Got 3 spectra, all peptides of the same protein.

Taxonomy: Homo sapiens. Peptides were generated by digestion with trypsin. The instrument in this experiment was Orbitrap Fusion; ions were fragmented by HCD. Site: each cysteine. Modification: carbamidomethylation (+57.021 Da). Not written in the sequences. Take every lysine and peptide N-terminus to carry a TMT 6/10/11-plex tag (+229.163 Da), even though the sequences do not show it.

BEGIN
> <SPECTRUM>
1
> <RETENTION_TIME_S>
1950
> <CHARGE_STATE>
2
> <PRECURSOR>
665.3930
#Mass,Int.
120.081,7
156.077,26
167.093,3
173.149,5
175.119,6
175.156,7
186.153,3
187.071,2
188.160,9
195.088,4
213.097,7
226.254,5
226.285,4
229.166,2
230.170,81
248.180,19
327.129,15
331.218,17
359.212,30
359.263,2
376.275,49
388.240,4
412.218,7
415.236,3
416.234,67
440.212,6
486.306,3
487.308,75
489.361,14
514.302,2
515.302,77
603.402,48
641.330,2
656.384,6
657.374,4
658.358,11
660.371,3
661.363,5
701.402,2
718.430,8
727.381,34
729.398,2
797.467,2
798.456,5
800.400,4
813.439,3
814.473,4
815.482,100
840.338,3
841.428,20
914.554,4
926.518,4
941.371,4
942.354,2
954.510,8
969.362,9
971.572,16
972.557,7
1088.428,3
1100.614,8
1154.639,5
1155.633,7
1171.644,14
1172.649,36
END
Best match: EGVPDNIK, 99%
Identified fragments: 815.482 y5, 230.170 cleaved tag, 515.302 b3, 487.308 a3, 416.234 b2, 376.275 y1, 603.402 y3, 727.381 b5, 359.212 b1, 841.428 b6, 331.218 a1, 971.572 y7, 327.129 internal PDN, 489.361 y2, 718.430 y4, 954.510 b7, 656.384 parent-H2O^2, 440.212 internal PDNI, 798.456 y5-NH3, 388.240 a2, 914.554 y6, 926.518 a7, 797.467 y5-H2O, 701.402 y4-NH3

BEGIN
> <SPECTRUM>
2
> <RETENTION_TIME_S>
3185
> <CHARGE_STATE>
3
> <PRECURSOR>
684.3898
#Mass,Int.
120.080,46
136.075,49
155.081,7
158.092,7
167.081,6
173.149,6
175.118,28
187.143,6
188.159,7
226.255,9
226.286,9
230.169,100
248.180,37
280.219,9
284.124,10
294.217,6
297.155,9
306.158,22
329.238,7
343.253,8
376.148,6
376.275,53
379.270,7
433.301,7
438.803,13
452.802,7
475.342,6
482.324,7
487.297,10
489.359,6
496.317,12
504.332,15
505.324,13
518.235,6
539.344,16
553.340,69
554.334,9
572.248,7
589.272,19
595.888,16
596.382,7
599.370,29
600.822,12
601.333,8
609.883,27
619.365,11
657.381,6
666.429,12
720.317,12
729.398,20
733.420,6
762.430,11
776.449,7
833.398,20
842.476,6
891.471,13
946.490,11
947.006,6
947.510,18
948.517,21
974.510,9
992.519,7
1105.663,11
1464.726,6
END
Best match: KLGFSNIIMPGEMR, 99%
Identified fragments: 230.169 cleaved tag, 553.340 b6^2, 120.080 immonium F, 175.118 y1, 609.883 b7^2, 306.158 y2, 833.398 y7, 589.272 y5, 720.317 y6, 496.317 b5^2, 666.429 b8^2, 946.490 y8, 1105.663 b6, 284.124 internal PGE, 452.802 b4^2, 158.092 y1-NH3, 572.248 y5-NH3, 379.270 b3^2, 294.217 b1^2, 1464.726 y13

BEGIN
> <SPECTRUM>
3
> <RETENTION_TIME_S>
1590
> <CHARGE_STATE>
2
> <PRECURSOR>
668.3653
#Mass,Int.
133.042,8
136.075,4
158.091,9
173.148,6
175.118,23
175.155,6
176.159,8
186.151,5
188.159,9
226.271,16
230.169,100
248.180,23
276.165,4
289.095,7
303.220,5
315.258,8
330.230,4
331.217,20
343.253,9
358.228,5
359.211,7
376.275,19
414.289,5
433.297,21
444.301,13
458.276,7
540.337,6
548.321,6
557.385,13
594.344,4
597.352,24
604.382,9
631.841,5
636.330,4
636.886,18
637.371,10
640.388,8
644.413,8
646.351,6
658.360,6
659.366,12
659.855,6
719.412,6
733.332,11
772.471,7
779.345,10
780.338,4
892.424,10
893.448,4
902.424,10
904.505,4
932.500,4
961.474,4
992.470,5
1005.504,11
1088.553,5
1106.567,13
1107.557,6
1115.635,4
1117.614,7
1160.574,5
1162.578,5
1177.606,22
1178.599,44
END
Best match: TLISQCQTR, 99%
Identified fragments: 230.169 cleaved tag, 175.118 y1, 331.217 b1, 557.385 b3, 444.301 b2, 659.366 parent-H2O^2, 1005.504 y8, 779.345 y6, 892.424 y7, 158.091 y1-NH3, 644.413 b4, 133.042 immonium C(cam), 772.471 b5, 659.855 parent-NH3^2, 303.220 a1, 904.505 a6, 932.500 b6, 276.165 y2

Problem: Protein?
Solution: Dedicator of cytokinesis protein 4 (DOCK4, Q8N1I0).